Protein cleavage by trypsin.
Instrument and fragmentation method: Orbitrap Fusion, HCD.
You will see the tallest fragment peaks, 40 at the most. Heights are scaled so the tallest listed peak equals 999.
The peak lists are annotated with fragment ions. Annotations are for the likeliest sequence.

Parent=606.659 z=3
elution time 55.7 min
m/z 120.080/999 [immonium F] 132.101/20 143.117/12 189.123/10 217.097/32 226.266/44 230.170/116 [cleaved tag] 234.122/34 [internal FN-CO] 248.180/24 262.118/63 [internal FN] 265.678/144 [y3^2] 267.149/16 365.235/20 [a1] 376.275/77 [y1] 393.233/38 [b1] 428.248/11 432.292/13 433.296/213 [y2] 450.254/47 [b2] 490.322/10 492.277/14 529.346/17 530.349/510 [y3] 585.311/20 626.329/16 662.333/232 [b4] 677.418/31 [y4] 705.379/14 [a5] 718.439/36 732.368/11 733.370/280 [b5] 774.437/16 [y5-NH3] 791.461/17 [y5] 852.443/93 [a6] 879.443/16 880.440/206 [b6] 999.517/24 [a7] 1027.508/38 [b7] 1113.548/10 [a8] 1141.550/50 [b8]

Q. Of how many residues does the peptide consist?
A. A total of 12 residues.

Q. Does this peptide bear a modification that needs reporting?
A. Yes, it carries a TMT 6/10/11-plex tag on the N-terminus and a TMT 6/10/11-plex tag on K12.

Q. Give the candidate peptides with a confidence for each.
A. [+229.1629]-YGPDAFFNFPGK[+229.1629]
Match probability: 99%

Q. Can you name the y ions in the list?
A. y1, y2, y3, y4 and y5.